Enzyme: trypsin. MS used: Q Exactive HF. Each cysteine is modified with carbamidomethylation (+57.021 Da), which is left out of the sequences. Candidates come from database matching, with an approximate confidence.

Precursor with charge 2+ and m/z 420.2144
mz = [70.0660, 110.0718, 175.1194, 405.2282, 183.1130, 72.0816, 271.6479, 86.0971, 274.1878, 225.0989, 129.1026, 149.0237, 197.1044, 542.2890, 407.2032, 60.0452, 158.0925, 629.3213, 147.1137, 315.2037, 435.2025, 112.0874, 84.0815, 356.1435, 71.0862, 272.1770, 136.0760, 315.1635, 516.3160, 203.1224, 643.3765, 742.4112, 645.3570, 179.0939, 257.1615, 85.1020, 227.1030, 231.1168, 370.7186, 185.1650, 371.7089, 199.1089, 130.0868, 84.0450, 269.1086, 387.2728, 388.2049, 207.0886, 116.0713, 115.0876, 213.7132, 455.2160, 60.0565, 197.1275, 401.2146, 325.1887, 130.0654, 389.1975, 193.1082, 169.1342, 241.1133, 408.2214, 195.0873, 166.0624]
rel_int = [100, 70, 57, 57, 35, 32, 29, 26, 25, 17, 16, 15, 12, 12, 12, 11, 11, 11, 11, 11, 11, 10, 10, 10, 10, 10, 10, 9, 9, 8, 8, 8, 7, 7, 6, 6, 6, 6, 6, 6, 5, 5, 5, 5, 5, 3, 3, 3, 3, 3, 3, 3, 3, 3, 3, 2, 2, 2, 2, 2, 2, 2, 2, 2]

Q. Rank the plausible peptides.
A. (-17.03)-QVSHMVR
Match probability: 99%

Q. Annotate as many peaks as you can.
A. y1 +R at 175.1194 | y2 +V at 274.1878 | y3 +M at 405.2282 | y4 +H at 542.2890 | y4^2 at 271.6479 | y5 +S at 629.3213 | y5^2 at 315.1635 | b4 at 435.2025 | y1-NH3 at 158.0925 | y2-NH3 at 257.1615 | y3-NH3 at 388.2049 | a1 at 84.0450 | a2 at 183.1130 | a4 at 407.2032 | int. SH-CO at 197.1044 | int. MV-CO at 203.1224 | int. SH-H2O at 207.0886 | int. SH at 225.0989 | int. MV at 231.1168 | int. HM-CO at 241.1133 | int. HM at 269.1086 | imm(S) at 60.0452 | imm(V) at 72.0816 | imm(H) at 110.0718 | imm(R-NH3) at 112.0874